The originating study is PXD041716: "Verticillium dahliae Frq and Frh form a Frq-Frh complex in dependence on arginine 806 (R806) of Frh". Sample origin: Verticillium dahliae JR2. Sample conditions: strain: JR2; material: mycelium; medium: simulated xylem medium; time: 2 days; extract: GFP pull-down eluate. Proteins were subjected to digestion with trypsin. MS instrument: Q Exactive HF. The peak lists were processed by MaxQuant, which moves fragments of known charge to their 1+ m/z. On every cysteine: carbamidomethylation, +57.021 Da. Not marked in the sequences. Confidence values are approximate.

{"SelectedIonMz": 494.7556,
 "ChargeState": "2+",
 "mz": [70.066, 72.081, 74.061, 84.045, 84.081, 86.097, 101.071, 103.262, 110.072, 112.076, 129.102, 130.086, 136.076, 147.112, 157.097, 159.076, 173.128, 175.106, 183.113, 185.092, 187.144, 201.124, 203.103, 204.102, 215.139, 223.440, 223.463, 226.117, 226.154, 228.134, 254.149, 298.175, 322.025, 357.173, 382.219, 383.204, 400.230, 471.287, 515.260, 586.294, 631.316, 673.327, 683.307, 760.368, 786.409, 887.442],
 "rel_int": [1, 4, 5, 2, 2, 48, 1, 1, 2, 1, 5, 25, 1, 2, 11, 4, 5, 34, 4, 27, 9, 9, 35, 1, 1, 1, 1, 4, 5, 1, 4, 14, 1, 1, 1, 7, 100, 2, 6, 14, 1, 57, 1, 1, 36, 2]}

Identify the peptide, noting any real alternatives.
TTLSADPQR (0.99)

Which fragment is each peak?
y3 400.230, y6 673.327, imm. L/I 86.097, y7 786.409, b2 203.103, a2 175.106, b2-H2O 185.092, y5 586.294, b3-H2O 298.175, LS internal 201.124, TL-CO internal 187.144, y3-NH3 383.204, y4 515.260, LS-CO internal 173.128, a1 74.061, SA internal 159.076, LS-H2O internal 183.113, PQ internal 226.117, imm. Q-NH3 84.045, y3-H2O 382.219, imm. Q 101.071, imm. P 70.066, TL internal 215.139

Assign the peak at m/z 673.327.
It is y6 at m/z 673.327: the last 6 residues (SADPQR), charge 1+.

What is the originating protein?
Phosphoenolpyruvate carboxykinase (ATP) (VDGE_07446, A0A444RQC2), residues 327 to 335; the same sequence is also encoded elsewhere (other genes: 1).

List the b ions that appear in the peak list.
b2.

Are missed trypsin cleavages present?
No, none.